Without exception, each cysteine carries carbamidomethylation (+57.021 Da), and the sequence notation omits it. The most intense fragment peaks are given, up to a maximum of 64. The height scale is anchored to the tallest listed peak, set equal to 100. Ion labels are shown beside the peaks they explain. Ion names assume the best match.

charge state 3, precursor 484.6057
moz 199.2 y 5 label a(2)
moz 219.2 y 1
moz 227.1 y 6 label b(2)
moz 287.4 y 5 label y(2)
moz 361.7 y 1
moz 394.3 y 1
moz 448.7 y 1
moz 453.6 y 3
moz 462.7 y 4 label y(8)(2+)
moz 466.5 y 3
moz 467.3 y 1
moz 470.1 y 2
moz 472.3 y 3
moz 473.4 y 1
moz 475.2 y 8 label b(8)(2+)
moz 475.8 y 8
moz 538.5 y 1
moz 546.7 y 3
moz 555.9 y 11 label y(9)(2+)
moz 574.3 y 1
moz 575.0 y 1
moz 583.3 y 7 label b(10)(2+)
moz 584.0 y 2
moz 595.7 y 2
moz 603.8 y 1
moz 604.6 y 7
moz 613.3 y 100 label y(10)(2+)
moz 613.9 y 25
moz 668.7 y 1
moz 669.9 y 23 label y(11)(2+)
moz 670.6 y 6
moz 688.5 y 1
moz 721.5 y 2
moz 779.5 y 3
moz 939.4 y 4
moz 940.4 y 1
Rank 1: ILDWHVANTDK(+6)K(+6)
Chance of being right: 99%
Formula: C53[13C]12H102N18O19 | Calculated monoisotopic mass: 1450.7971 Da | Matched intensity: 65% | Source protein: Transaldolase (Taldo1, Q93092) | Residues: 193-204 | Protein's organism: Mus musculus

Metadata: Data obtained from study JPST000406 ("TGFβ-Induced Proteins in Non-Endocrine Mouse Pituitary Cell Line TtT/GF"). Sample from Mus musculus. The sample: strain: TtT/GF; material: cultured cells; silac mix: vehicle (light) and SB431542 TGFβ receptor I inhibitor (heavy); fraction: fraction 21. Peptides were produced with trypsin as the protease. The mass spectrometer was LTQ Orbitrap. The fragment scans are low resolution (about ±0.5 m/z).